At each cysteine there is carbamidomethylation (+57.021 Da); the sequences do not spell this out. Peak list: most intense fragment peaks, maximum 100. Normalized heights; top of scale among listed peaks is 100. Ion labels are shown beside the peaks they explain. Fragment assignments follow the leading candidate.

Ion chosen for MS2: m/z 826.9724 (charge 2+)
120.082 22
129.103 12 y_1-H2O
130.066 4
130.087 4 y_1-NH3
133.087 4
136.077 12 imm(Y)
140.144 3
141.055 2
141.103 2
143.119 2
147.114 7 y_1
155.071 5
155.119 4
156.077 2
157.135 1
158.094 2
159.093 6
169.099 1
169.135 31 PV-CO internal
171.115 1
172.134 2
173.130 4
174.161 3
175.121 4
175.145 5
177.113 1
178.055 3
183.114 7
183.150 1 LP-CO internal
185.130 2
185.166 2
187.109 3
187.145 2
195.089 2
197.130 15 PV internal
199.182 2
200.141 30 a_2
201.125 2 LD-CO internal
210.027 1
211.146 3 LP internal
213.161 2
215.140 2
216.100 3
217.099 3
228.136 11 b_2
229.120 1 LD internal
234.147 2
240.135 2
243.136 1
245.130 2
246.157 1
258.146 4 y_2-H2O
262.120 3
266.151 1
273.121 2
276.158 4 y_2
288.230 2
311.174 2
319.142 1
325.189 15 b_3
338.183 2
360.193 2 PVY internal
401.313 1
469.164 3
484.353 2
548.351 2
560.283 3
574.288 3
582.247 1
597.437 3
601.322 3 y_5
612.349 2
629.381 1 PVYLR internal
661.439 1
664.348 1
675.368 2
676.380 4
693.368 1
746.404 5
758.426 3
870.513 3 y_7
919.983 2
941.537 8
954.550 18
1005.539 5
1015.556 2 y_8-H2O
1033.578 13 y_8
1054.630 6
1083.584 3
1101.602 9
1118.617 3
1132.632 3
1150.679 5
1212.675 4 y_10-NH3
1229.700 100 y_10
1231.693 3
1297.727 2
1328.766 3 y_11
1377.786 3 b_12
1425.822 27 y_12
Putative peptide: NLPVPVYLRPLDEK, secure, 99%
Molecular formula: C77H125N19O21; Calculated mass: 1651.9297 Da; Cleavages seen: 8 of 13; From protein: C-Jun-amino-terminal kinase-interacting protein 4 (SPAG9, O60271); Residues: 668-681; Organism: Homo sapiens; Order not fixed by the main ion series: N1-L2, P5-V6, L8-R9, P10-D12

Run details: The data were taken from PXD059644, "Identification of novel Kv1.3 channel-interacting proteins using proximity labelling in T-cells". organism=Homo sapiens. Experimental condition: strain: Jurkat clone E6-1; material: cells; medium: RPMI-1640 with 10% FBS. The enzyme used for digestion was trypsin. The spectra were recorded on Q Exactive. The peak lists were processed by MaxQuant, which moves fragments of known charge to their 1+ m/z.